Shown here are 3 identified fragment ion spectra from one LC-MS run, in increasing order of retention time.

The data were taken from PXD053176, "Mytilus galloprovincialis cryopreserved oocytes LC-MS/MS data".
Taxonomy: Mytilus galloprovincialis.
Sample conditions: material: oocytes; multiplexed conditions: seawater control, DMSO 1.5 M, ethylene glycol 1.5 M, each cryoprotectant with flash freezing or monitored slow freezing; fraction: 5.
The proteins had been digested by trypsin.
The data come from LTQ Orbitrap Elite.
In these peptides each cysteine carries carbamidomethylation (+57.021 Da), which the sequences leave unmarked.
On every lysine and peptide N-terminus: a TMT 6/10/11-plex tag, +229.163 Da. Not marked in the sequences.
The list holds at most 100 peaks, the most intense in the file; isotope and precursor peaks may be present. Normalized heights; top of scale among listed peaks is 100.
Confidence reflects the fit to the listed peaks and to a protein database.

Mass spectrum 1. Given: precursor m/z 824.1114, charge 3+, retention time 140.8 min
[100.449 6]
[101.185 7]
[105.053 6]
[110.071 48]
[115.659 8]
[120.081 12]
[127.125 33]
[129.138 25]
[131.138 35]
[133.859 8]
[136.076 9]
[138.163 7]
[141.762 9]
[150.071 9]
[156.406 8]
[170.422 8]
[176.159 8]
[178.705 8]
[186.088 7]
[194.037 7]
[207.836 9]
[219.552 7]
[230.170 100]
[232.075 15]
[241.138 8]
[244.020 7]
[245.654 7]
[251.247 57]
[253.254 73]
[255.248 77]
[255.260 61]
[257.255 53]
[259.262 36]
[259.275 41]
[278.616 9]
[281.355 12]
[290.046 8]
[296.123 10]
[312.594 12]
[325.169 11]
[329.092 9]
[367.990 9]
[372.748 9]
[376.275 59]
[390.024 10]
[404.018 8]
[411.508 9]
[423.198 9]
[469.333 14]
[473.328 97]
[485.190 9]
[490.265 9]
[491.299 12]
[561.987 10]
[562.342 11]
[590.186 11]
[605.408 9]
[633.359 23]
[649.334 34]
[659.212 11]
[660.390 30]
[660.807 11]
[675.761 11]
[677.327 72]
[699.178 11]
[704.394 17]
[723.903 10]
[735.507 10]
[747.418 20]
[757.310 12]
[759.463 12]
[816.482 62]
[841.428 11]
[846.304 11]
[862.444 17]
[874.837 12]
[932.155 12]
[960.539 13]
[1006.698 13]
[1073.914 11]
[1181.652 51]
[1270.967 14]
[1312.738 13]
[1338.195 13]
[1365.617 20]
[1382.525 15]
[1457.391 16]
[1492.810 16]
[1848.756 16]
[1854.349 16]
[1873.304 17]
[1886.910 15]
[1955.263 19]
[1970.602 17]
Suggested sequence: GPIYVGHLDIQWDANADK
Probability: 0.99
Other possibilities: none
Mods: only the fixed ones; Error: +2.7 ppm; Matched intensity: 29%
Fragment matches: 376.275 y1; 491.299 y2; 562.342 y3; 747.418 y5; 862.444 y6; 660.390 b4; 759.463 b5; 816.482 b6; 1181.652 b9; 469.333 a3; 110.071 immonium H; 136.076 immonium Y; 230.170 cleaved tag; 127.125 reporter ion; 129.138 reporter ion; 131.138 reporter ion

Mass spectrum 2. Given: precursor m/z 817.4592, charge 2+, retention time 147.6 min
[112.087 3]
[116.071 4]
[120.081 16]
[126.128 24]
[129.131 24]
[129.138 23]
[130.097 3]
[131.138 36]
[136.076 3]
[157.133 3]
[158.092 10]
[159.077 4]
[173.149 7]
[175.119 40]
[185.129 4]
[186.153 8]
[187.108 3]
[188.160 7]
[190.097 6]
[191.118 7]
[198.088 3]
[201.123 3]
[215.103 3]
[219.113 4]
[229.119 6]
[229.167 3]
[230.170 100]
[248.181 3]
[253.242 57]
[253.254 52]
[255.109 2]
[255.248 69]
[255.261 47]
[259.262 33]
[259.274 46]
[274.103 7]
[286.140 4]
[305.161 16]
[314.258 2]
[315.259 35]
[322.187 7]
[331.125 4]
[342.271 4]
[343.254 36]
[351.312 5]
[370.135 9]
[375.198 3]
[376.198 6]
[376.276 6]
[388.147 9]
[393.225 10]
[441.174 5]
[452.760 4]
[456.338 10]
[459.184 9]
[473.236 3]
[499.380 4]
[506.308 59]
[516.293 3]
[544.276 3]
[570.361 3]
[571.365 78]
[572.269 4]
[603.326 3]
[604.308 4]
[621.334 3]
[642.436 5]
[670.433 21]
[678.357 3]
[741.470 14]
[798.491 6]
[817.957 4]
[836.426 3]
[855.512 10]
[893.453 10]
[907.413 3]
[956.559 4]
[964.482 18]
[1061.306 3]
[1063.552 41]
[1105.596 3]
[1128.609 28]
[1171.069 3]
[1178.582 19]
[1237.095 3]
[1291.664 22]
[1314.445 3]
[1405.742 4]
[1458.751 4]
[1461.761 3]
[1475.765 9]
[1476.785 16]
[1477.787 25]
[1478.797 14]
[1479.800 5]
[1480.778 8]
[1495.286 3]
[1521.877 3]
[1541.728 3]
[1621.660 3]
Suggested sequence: LLDVAGGTGDIAFR
Probability: 0.99
Other possibilities: none
Mods: only the fixed ones; Error: +0.0 ppm; Matched intensity: 59%
Fragment matches: 175.119 y1; 322.187 y2; 393.225 y3; 506.308 y4; 621.334 y5; 678.357 y6; 836.426 y8; 893.453 y9; 964.482 y10; 1063.552 y11; 1178.582 y12; 1291.664 y13; 343.254 b1; 456.338 b2; 571.365 b3; 670.433 b4; 741.470 b5; 798.491 b6; 855.512 b7; 956.559 b8; 1128.609 b10; 158.092 y1-NH3; 305.161 y2-NH3; 376.198 y3-NH3; 603.326 y5-H2O; 604.308 y5-NH3; 315.259 a1; 642.436 a4; 157.133 IA-CO internal; 159.077 GT internal; 185.129 IA internal; 187.108 DV-CO internal; 191.118 AF-CO internal; 201.123 LD-CO internal; 215.103 DV internal; 219.113 AF internal; 229.119 LD internal; 274.103 TGD internal; 286.140 DVA internal; 331.125 GTGD internal; 112.087 immonium R-NH3; 120.081 immonium F; 230.170 cleaved tag; 126.128 reporter ion; 129.131 reporter ion; 129.138 reporter ion; 131.138 reporter ion

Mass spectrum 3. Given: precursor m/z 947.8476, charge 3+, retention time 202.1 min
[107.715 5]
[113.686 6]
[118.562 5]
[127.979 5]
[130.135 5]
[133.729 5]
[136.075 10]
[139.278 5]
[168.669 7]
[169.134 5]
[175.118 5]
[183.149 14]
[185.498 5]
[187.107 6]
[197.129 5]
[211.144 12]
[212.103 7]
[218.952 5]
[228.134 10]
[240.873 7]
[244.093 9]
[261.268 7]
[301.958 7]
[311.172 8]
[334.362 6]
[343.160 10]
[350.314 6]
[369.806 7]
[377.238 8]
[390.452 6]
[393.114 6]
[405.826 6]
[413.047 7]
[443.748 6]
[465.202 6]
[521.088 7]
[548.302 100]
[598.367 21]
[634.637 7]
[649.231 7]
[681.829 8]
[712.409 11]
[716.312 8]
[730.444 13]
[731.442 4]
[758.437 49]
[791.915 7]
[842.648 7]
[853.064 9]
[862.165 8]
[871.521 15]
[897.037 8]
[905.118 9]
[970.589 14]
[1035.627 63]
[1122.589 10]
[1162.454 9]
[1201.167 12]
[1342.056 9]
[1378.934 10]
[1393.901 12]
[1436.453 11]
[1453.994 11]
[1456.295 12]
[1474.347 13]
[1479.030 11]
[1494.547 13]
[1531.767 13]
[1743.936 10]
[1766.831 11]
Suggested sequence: FGNPLLVQDVESYDPILNPVLNR
Probability: 0.90
Other possibilities: none
Mods: only the fixed ones; Error: -2.3 ppm; Matched intensity: 43%; Protein: Dynein heavy chain 1, cytosolic (MGAL_10B028898, A0A8B6BRE7)
Fragment matches: 175.118 y1; 598.367 y5; 712.409 y6; 1035.627 y9; 377.238 b1; 548.302 b3; 758.437 b5; 871.521 b6; 970.589 b7; 730.444 a5; 311.172 NPV internal; 343.160 VQD internal; 136.075 immonium Y; 130.135 reporter ion; 731.442 a5 iso1